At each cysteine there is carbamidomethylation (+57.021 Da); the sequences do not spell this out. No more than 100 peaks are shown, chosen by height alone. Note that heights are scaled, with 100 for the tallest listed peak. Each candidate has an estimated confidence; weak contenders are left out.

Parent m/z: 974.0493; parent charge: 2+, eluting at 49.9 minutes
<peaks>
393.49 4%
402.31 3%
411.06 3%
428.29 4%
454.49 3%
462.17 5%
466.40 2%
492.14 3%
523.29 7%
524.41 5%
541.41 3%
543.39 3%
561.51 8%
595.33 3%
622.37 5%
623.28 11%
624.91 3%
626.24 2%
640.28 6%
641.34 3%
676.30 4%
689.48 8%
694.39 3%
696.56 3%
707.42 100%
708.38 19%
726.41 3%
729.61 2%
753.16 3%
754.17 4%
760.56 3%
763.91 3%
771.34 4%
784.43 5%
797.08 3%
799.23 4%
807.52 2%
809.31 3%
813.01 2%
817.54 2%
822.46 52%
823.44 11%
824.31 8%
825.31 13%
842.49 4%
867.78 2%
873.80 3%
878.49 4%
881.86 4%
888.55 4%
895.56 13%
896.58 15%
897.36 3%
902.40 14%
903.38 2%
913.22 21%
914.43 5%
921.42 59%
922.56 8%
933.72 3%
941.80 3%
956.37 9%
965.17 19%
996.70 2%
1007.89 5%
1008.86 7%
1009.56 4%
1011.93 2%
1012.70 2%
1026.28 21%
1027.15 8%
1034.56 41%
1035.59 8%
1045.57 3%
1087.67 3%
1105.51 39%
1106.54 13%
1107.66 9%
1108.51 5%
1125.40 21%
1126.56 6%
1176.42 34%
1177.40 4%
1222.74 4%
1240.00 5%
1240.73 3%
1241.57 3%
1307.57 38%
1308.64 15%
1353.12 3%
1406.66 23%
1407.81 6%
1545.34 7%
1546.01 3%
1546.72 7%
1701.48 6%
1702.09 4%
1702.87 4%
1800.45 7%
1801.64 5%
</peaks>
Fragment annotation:
402.31: y4
707.42: y7
822.46: y8
921.42: y9
1034.56: y10
1105.51: y11
1176.42: y12
1307.57: y13
1406.66: y14
428.29: b4
640.28: b6
771.34: b7
913.22: b9
1026.28: b10
1125.40: b11
1240.73: b12
689.48: y7-H2O
411.06: b4-NH3
523.29: b5-H2O
622.37: b6-H2O
623.28: b6-NH3
753.16: b7-H2O
754.17: b7-NH3
825.31: b8-NH3
1009.56: b10-NH3
965.17: parent-H2O 2+
641.34: b6 M+1
708.38: y7 M+1
823.44: y8 M+1
922.56: y9 M+1
1027.15: b10 M+1
1035.59: y10 M+1
1106.54: y11 M+1
1126.56: b11 M+1
1177.40: y12 M+1
1241.57: b12 M+1
1308.64: y13 M+1
1407.81: y14 M+1
Peptide call: EALNLVMAALVDPAHGVVK (fairly confident, 90%)
Backbone bonds with an ion: 10 of 18
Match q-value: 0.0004
Species: Acetobacterium wieringae
Measured neutral mass: 1946.084 Da

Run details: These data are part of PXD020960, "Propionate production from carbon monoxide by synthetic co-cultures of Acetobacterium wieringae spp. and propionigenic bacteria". Species in the dataset: Acetobacterium wieringae and Anaerotignum neopropionicum DSM 3847. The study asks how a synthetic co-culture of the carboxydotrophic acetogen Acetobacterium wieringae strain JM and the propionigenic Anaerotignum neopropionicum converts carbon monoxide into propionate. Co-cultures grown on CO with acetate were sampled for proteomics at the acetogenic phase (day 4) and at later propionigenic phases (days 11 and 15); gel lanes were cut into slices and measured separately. Recorded for this sample: strain: Acetobacterium wieringae strain JM + Anaerotignum neopropionicum DSM 3847; material: cell pellet; treatment: carbon monoxide with 20 mM acetate; medium: basal medium with 1 mM formate, 0.1 g/L yeast extract, 20 mM acetate, CO/N2/CO2 (50:30:20) headspace; time: day 15; extract: SDS lysate, in-gel trypsin digest; fraction: gel slice 2. Protease used: trypsin. Instrument = LTQ Orbitrap; fragmentation = CID. Fragment masses are of low resolution, good to about 0.5 m/z.